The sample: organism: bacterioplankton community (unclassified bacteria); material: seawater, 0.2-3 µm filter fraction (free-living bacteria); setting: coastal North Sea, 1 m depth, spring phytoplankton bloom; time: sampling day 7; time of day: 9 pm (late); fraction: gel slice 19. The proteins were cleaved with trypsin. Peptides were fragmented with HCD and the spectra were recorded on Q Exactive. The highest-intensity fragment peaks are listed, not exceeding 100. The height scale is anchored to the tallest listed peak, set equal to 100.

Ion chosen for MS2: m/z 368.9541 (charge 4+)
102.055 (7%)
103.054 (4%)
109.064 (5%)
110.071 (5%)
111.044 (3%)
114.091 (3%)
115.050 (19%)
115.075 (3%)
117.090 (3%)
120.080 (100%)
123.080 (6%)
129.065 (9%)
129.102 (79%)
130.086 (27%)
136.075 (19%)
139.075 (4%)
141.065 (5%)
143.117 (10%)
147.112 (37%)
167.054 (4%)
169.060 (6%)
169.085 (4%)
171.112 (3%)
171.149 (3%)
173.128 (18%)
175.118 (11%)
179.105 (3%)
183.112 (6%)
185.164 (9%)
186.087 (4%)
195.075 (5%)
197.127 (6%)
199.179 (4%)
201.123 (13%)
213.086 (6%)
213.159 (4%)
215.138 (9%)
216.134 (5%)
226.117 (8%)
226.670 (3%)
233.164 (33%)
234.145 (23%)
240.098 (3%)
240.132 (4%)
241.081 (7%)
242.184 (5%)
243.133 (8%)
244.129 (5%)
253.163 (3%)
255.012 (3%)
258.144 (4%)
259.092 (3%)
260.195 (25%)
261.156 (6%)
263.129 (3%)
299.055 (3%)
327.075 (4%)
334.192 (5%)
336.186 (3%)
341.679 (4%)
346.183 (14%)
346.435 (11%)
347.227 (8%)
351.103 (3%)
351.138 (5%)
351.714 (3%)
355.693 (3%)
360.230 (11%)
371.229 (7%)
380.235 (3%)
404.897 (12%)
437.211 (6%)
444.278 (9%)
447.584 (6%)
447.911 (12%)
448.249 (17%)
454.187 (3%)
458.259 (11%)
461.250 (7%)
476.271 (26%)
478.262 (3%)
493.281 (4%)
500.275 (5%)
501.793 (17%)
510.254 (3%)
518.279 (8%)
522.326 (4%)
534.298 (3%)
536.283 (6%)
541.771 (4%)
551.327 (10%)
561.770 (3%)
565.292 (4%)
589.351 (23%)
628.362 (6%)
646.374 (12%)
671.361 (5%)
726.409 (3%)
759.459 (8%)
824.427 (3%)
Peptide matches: {"GGQEVDKLKEELK": "99%"}
Molecular formula: C63H109N17O23 | Mass error: -0.6 ppm | Order taken from the database: Q3-E4
Fragment assignments: y1 at 147.112 | y2 at 260.195 | y4 at 518.279 | y5 at 646.374 | y6 at 759.459 | y6(2+) at 380.235 | y7(2+) at 444.278 | y8(2+) at 501.793 | y9(2+) at 551.327 | b2 at 115.050 | b9(2+) at 478.262 | y1-H2O at 129.102 | y1-NH3 at 130.086 | y2-H2O at 242.184 | y3-H2O at 371.229 | y4-H2O at 500.275 | y5-H2O at 628.362 | y8-NH3(2+) at 493.281 | y11-NH3(2+) at 671.361 | b5-NH3 at 454.187 | immonium E at 102.055